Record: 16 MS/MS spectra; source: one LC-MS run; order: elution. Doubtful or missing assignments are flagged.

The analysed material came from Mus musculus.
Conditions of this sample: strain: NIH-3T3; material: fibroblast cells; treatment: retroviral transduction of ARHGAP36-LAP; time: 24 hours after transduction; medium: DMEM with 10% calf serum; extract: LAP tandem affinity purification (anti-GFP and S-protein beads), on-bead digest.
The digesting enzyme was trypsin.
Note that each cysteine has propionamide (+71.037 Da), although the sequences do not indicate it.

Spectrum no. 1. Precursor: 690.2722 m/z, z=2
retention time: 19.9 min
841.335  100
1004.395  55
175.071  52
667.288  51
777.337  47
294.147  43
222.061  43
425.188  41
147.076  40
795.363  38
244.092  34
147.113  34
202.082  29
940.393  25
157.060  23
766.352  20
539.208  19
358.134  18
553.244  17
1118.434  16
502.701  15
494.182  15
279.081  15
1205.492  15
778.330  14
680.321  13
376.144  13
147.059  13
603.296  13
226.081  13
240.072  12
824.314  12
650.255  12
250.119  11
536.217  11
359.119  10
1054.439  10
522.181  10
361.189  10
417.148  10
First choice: SSSNYCNQMM[+15.9949]K
Match probability: 95%
Runners-up: SSSNYCNQM[+15.9949]MK (5%)
Cleavages seen: 9 of 10
Species: Bos taurus
Assigned peaks, taking the likeliest candidate: y6 at 841.335, y7 at 1004.395, b2 at 175.071, y5 at 667.288, y6-CH4SO at 777.337, y2 at 294.147, y3 at 425.188, a2 at 147.076, b3-H2O at 244.092, y1 at 147.113, int(SN) at 202.082, y7-CH4SO at 940.393, b2-H2O at 157.060, b5 at 539.208, b4-H2O at 358.134, y4 at 553.244, y8 at 1118.434, y7^2 at 502.701, y7-NH3^2 at 494.182, int(MM[+15.9949]) at 279.081, b4 at 376.144, y6-NH3 at 824.314, y5-NH3 at 650.255, y4-NH3 at 536.217, b4-NH3 at 359.119, y8-CH4SO at 1054.439, b5-NH3 at 522.181, y3-CH4SO at 361.189

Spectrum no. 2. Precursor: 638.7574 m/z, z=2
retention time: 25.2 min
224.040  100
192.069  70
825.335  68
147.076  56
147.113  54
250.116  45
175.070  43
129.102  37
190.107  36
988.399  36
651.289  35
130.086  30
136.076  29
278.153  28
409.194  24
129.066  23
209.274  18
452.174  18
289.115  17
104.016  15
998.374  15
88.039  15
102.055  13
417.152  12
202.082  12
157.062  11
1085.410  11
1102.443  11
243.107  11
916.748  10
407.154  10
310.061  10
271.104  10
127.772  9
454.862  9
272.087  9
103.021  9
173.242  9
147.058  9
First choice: SSNYCNQMMK
Match probability: 99%
Cleavages seen: 7 of 9
Species: Bos taurus
Assigned peaks: y6 at 825.335, a2 at 147.076, y1 at 147.113, b2 at 175.070, y1-H2O at 129.102, y7 at 988.399, y5 at 651.289, y1-NH3 at 130.086, Imm-Y at 136.076, y2 at 278.153, y3 at 409.194, b4 at 452.174, b3 at 289.115, int(CNQ) at 417.152, int(SN) at 202.082, b2-H2O at 157.062, y8-NH3 at 1085.410, y8 at 1102.443, int(NQ) at 243.107, b3-H2O at 271.104, b3-NH3 at 272.087

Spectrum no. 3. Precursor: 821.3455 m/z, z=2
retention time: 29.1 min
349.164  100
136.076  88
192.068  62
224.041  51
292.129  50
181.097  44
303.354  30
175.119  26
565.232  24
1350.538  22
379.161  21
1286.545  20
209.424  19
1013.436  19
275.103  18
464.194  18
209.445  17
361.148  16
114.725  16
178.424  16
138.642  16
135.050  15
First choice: YQSYSTM[+15.9949]SITDCR
Match probability: 99%
Cleavages seen: 7 of 12
Species: Bos taurus
Assigned peaks: y2 at 349.164, Imm-Y at 136.076, b2 at 292.129, y1 at 175.119, y4 at 565.232, b3 at 379.161, y8 at 1013.436, b2-NH3 at 275.103, y3 at 464.194, b3-H2O at 361.148

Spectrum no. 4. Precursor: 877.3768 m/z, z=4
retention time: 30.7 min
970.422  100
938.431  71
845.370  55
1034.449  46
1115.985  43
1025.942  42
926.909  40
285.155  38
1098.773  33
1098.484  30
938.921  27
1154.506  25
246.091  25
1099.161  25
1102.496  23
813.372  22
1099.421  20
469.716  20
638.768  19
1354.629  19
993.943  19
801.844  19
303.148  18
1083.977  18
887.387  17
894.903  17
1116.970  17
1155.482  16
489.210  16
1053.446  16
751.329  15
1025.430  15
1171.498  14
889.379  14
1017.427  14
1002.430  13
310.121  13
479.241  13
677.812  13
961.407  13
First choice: NVACKN[+0.9840]GQTNCYQSYSTM[+15.9949]SITDCRETGSSK
Match probability: 80%
Runners-up: NVACKNGQ[+0.9840]TNCYQSYSTM[+15.9949]SITDCRETGSSK (10%); N[+0.9840]VACKNGQTNCYQSYSTM[+15.9949]SITDCRETGSSK (5%)
Species: Bos taurus
Assigned peaks, taking the likeliest candidate: y17^2 at 970.422, y8 at 938.431, y15^2 at 845.370, y18^2 at 1034.449, y19^2 at 1115.985, y18-NH3^2 at 1025.942, y16^2 at 926.909, b3 at 285.155, y28^3 at 1098.484, y10 at 1154.506, int(AC) at 246.091, b10 at 1102.496, y15-CH4SO^2 at 813.372, y8^2 at 469.716, b11^2 at 638.768, y12 at 1354.629, y14^2 at 801.844, int(CK) at 303.148, y19-CH4SO^2 at 1083.977, b8 at 887.387, y16-CH4SO^2 at 894.903, int(ACKN[+0.9840]) at 489.210, y9 at 1053.446, y13^2 at 751.329, y18-H2O^2 at 1025.430, y5 at 479.241, y12^2 at 677.812, y17-H2O^2 at 961.407

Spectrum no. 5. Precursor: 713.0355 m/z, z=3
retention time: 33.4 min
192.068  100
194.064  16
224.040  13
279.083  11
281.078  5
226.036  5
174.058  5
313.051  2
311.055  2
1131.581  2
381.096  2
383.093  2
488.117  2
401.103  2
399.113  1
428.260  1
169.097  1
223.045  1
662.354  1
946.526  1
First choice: APMKEVNVHGQGNLAYPGVR
Match probability: 90%
Cleavages seen: 5 of 19
Assigned peaks: y11 at 1131.581, y4 at 428.260, b2 at 169.097, y6 at 662.354, y9 at 946.526

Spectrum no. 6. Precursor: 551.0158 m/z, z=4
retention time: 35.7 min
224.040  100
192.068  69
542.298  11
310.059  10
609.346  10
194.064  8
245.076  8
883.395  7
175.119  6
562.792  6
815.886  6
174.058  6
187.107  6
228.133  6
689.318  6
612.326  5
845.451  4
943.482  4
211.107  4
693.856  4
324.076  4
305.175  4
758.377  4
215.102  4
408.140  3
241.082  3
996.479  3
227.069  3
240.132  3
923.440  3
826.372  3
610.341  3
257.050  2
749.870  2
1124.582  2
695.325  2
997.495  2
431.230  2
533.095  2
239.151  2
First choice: VQEDVDEYVKLGHEEQQR
Match probability: 99%
Cleavages seen: 12 of 17
Species: Mus musculus
Assigned peaks: y7 at 883.395, y1 at 175.119, y9^2 at 562.792, y13^2 at 815.886, b2 at 228.133, y5 at 689.318, y10^2 at 612.326, b2-NH3 at 211.107, y11^2 at 693.856, y12^2 at 758.377, y8 at 996.479, y6 at 826.372, y12-NH3^2 at 749.870, y9 at 1124.582, y3 at 431.230

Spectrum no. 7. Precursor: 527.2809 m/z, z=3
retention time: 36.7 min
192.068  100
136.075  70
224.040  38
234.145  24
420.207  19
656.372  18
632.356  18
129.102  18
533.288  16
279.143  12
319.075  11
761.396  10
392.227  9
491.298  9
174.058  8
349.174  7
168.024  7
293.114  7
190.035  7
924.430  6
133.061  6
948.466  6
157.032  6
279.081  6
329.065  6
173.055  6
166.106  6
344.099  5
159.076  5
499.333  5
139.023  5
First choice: KQISQAYEVLADSK
Match probability: 99%
Cleavages seen: 7 of 13
Species: Mus musculus
Assigned peaks: Imm-Y at 136.075, y2 at 234.145, y4 at 420.207, b6 at 656.372, y6 at 632.356, y1-H2O at 129.102, y5 at 533.288, y7 at 761.396, y3 at 349.174, b8 at 948.466

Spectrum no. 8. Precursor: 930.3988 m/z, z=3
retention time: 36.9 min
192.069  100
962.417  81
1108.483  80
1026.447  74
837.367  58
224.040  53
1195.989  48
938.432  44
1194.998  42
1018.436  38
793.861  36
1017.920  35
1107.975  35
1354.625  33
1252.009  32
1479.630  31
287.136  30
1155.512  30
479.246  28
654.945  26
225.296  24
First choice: GQTNCYQSYSTMSITDCRETGSSK
Match probability: 90%
Cleavages seen: 10 of 23
Species: Bos taurus
Assigned peaks: y17^2 at 962.417, y19^2 isotope at 1108.483, y18^2 at 1026.447, y15^2 at 837.367, y8 at 938.432, y20^2 at 1194.998, y14^2 at 793.861, y18-NH3^2 at 1017.920, y19^2 at 1107.975, y12 at 1354.625, y21^2 at 1252.009, b3 at 287.136, y5 at 479.246

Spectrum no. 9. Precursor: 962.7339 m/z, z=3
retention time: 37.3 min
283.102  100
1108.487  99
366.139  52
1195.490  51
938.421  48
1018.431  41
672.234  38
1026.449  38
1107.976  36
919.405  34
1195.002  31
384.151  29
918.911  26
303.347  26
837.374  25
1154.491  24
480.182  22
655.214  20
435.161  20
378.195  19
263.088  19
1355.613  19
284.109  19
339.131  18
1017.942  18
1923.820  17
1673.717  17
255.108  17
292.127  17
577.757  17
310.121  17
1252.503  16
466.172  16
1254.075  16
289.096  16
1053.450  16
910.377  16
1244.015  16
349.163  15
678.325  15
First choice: N[-17.0265]GQTNCYQSYSTMSITDCRETGSSK
Match probability: 45%
Runners-up: NGQ[-17.0265]TNCYQSYSTMSITDCRETGSSK (30%)
Assigned peaks, taking the likeliest candidate: b3 at 283.102, b4-H2O at 366.139, b20-H2O^2 at 1195.490, y8 at 938.421, b6 at 672.234, y18^2 at 1026.449, y19^2 at 1107.976, y16^2 isotope at 919.405, y20^2 at 1195.002, b4 at 384.151, y16^2 at 918.911, y15^2 at 837.374, y10 at 1154.491, b5-H2O at 480.182, b6-NH3 at 655.214, y4 at 378.195, y18-NH3^2 at 1017.942, y17 at 1923.820, y15 at 1673.717, a3 at 255.108, int(YQ) at 292.127, y10^2 at 577.757, int(CYQ) at 466.172, int(NC) at 289.096, y9 at 1053.450, y16-NH3^2 at 910.377

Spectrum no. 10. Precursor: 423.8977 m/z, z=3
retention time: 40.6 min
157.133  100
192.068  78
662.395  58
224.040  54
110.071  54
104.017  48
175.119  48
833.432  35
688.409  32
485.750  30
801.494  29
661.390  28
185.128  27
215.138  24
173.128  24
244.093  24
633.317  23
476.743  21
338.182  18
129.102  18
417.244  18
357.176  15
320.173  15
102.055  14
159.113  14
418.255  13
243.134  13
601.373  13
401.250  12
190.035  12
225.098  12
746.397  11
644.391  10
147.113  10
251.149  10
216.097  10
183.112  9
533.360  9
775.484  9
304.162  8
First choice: VSIHSLSELER
Match probability: 99%
Cleavages seen: 7 of 10
Species: Mus musculus
Assigned peaks: Imm-H at 110.071, y1 at 175.119, y7 at 833.432, y8^2 at 485.750, y5 at 633.317, y8-H2O^2 at 476.743, int(SIH) at 338.182, y3 at 417.244, int(SIH-H2O) at 320.173, Imm-E at 102.055, a2 at 159.113, y6 at 746.397, y2 at 304.162

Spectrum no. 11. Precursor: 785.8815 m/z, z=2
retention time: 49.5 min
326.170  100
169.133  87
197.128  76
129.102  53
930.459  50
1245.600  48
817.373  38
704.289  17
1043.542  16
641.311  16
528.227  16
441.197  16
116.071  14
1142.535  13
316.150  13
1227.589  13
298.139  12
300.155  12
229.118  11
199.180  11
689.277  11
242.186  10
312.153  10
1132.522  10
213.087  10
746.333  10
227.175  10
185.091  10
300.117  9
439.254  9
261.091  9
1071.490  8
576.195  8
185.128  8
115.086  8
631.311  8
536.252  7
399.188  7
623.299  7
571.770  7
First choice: VPEIEVTVEGPNNSS
Match probability: 30%
Assigned peaks: b3 at 326.170, a2 at 169.133, b2 at 197.128, y12 at 1245.600, y7 at 704.289, y12-H2O at 1227.589, int(EV) at 229.118, y11 at 1132.522, b4 at 439.254

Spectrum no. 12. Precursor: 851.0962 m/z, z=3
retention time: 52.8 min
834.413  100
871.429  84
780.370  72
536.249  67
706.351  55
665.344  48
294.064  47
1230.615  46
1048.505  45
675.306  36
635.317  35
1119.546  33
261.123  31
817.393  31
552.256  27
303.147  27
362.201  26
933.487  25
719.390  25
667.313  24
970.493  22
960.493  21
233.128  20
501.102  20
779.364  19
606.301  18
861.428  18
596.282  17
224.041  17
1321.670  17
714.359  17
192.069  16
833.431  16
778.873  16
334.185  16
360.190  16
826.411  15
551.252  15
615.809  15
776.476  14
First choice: ANKHIIVACEGNPYVPVHFDASV
Match probability: 90%
Cleavages seen: 6 of 22
Species: Bos taurus
Assigned peaks: y8 at 871.429, y11 at 1230.615, y6 at 675.306, y20^2 at 1119.546, int(PVHFDA) at 667.313, y9 at 970.493, int(PVHFD) at 596.282, b12 at 1321.670, int(PVH) at 334.185, int(PYV) at 360.190, y11^2 at 615.809, b7 at 776.476

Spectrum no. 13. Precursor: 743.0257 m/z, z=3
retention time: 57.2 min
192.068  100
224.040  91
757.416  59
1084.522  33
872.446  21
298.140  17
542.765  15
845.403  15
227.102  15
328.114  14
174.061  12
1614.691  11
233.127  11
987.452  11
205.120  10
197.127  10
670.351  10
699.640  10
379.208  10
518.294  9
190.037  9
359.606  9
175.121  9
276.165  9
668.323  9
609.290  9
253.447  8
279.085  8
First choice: SELCLDLPEAPDDPAALETR via the M+1 peak
Match probability: 90%
Cleavages seen: 7 of 19
Species: Mus musculus
Assigned peaks: y7 at 757.416, y10 at 1084.522, y8 at 872.446, int(PEA) at 298.140, y10^2 at 542.765, b7 at 845.403, int(PDD) at 328.114, y7^2 at 379.208, y4 at 518.294, y1 at 175.121, y2 at 276.165

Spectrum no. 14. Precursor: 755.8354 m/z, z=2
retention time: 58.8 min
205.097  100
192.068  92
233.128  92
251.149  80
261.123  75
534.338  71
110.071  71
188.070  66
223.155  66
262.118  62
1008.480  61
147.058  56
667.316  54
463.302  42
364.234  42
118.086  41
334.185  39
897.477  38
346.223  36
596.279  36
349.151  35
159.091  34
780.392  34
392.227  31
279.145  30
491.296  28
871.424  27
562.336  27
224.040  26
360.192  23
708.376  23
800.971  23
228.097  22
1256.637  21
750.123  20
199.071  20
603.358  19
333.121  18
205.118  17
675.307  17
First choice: SCAAAGTECLISGW
Match probability: 80%
Assigned peaks: y1 at 205.097, y2 at 262.118, y3 at 349.151, Imm-W at 159.091, b3 at 333.121

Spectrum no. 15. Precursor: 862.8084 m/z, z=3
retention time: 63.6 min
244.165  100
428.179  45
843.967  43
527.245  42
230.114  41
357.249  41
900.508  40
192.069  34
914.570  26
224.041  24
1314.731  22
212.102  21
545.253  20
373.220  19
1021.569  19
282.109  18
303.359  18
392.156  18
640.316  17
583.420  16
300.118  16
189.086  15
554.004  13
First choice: ESTQVLELPFKGDDITMVLILPK
Match probability: 90%
Cleavages seen: 8 of 22
Species: Bos taurus
Assigned peaks: y2 at 244.165, b4-H2O at 428.179, y15^2 at 843.967, b5-H2O at 527.245, int(TQ) at 230.114, y3 at 357.249, y16^2 at 900.508, y8 at 914.570, y12 at 1314.731, int(TQ-H2O) at 212.102, b5 at 545.253, int(PFK) at 373.220, y18^2 at 1021.569, y5 at 583.420, b3-H2O at 300.118, a2 at 189.086

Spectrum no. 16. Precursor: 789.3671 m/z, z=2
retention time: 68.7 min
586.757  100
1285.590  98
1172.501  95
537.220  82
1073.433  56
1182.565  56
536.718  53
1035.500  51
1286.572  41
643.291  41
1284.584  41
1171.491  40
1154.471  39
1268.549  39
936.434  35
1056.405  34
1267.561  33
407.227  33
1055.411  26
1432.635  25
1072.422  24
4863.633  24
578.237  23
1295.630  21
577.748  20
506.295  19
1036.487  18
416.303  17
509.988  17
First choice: HRLSGNCNMVTFQ
Match probability: 60%
Assigned peaks: b11 at 1284.584, y10 at 1171.491, y10-NH3 at 1154.471, b11-NH3 at 1267.561